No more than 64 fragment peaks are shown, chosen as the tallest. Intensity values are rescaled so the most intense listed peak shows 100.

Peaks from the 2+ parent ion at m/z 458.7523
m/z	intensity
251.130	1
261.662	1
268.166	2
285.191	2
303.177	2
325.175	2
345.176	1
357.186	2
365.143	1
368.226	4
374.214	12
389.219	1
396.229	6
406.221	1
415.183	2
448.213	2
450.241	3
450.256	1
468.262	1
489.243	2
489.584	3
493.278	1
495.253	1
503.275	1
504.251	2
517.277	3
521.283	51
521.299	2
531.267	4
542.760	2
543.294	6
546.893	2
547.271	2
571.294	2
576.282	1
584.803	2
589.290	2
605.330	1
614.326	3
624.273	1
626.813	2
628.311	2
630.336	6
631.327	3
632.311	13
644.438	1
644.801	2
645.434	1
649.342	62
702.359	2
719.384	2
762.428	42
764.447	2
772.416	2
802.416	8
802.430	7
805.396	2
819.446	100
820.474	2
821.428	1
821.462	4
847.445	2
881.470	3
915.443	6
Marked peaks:
  303.177 y2 +QR
  374.214 y3 +A
  521.283 y4 +F
  649.342 y5 +Q
  325.175 y5^2+
  762.428 y6 +L
  819.446 y7 +G
  268.166 b3 +PGL
  396.229 b4 +Q
  543.294 b5 +F
  614.326 b6 +A
  357.186 y3-17
  503.275 y4-18
  504.251 y4-17
  632.311 y5-17
  802.416 y7-17
  368.226 a4
  450.241 precursor-17^2+
  389.219 internal LQF
Candidates:
- PGLQFAQR [99%]
Mass error: -2.8 ppm; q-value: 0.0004; Precursor neutral mass: 915.490 Da; Termini: one end was not made by the enzyme; Order taken from the database: Q7-R8

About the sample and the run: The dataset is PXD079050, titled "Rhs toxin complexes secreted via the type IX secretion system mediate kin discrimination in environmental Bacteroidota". Organism(s): Chryseobacterium nematophagum. Experimental condition: material: culture supernatant (secreted proteins); time: overnight culture; extract: TCA precipitation. Digestion: trypsin. Run on timsTOF HT.